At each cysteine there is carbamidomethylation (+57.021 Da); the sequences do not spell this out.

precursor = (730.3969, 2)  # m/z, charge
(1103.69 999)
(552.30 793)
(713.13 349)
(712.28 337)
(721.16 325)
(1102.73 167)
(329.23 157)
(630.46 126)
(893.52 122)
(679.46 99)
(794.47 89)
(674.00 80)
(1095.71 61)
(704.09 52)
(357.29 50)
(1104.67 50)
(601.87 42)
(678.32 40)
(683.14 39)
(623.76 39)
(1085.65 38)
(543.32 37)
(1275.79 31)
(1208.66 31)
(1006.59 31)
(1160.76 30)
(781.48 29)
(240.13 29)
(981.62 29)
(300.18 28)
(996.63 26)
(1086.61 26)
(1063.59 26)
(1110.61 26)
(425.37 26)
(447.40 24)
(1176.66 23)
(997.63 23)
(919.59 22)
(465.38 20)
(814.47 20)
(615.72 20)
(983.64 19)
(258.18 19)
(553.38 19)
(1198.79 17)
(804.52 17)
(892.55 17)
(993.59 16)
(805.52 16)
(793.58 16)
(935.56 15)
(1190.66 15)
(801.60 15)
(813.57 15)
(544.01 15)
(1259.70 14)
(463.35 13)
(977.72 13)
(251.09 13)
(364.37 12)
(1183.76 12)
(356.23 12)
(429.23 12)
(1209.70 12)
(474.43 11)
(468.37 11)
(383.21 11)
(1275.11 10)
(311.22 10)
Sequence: ISGVPIVDNK[Label:13C(6)15N(2)]EDR[Label:13C(6)15N(4)]
Est. probability: 99%
Modified residues: a heavy SILAC label on K10 and a heavy SILAC label on R13
Monoisotopic mass: 1458.7797 Da
Cleavages seen: 10 of 12
Assignments: 300.18 [y2 +DR[Label:13C(6)15N(4)]], 679.46 [y5 +NK[Label:13C(6)15N(2)]E], 794.47 [y6 +D], 893.52 [y7 +V], 447.40 [y7(2+)], 1006.59 [y8 +I], 1103.69 [y9 +P], 552.30 [y9(2+)], 601.87 [y10(2+) +V], 630.46 [y11(2+) +G], 674.00 [y12(2+) +S], 357.29 [b4], 781.48 [b8], 1160.76 [b11 +NK[Label:13C(6)15N(2)]E], 1275.79 [b12 +D], 1085.65 [y9-H2O], 240.13 [b3-H2O], 329.23 [a4], 721.16 [p-H2O(2+)], 1104.67 [y9+i]

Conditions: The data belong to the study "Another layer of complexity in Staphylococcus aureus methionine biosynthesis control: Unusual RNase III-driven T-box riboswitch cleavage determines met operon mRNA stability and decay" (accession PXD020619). Taxonomy: Staphylococcus aureus subsp. aureus str. Newman. The sample: strain: Newman; material: cells; medium: chemically defined medium without methionine; treatment: methionine addition after methionine deprivation; dose: 10 mM methionine. Protease: trypsin. Fragments were measured at unit resolution, so match them within 0.5 m/z.